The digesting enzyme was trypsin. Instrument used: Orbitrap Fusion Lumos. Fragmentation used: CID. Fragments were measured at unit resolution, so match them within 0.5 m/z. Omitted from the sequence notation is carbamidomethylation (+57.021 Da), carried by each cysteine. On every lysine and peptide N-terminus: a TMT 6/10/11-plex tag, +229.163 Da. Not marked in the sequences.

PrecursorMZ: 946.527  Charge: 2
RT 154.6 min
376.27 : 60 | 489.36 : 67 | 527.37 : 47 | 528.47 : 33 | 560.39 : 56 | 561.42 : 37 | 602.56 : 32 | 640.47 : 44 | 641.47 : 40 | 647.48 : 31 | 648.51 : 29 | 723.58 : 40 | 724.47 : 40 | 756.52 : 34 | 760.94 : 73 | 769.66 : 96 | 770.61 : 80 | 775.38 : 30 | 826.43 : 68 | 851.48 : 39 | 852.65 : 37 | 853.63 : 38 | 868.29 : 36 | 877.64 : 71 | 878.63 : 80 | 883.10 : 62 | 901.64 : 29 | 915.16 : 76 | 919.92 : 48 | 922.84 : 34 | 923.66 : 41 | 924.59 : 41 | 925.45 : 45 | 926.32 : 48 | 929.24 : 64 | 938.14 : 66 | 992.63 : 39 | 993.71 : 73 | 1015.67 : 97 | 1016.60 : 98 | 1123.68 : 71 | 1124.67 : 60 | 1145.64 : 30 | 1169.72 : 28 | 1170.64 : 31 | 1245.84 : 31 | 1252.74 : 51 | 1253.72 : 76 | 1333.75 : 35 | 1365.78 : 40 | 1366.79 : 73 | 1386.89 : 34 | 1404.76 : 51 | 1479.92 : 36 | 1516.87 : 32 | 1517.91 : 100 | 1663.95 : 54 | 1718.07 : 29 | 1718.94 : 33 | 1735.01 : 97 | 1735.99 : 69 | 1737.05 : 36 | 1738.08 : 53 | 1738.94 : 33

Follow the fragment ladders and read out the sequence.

The precursor has m/z 946.527 and charge 2+, which gives a neutral mass of 1891.039 Da.

From the C-terminus, the y series, with water plus one proton (19.018) as its origin:
y1 376.27: +357.25 = K(+229.16)
y2 489.36: +113.09 = L/I
y3 560.39: +71.03 = A
y4 647.48: +87.09 = S
y6 877.64: +230.16 = maybe D + D, or E + T, or M + V; order not shown
y7 992.63: +114.99 = D
y8 1123.68: +131.05 = M
y9 1252.74: +129.06 = E
y10 1365.78: +113.04 = L/I
End of the y ladder to MH+: 526.27 = maybe C(+57.02) + H, after taking off the terminal +229.16; order not shown

b-ion ladder, read starting at the N-terminus, from a single proton (1.007):
b 527.37: +526.36 = maybe C(+57.02) + H, after taking off the terminal +229.16; order not shown
b 640.47: +113.10 = L/I
b 769.66: +129.19 = E
b 1015.67: +246.01 = maybe D + M, or F + V, or M(+15.99) + V; order not shown
b 1245.84: +230.17 = maybe D + D, or E + T, or M + V; order not shown
b 1516.87: +271.03 = maybe D + R; order not shown
How far from the last b ion to MH+ minus water? 357.17 = K(+229.16)

Putting the steps together: [gap 526.36]LEMD[gap 230.17]SALK. This is not a full sequence. L is written for L/I.

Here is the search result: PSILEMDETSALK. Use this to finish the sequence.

- (tmt)-PSI: calculated 526.332, observed 526.36
- ET: calculated 230.090, observed 230.17
Peptide mass: 1891.038 Da (calculated).

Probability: 0.99
Fragment matches: y(1) = 376.27 | y(2) = 489.36 | b(3) = 527.37 | y(3) = 560.39 | b(4) = 640.47 | y(4) = 647.48 | b(5) = 769.66 | y(6) = 877.64 | y(7) = 992.63 | b(7) = 1015.67 | y(8) = 1123.68 | y(8) isotope = 1124.67 | b(9) = 1245.84 | y(9) = 1252.74 | y(10) = 1365.78 | b(12) = 1516.87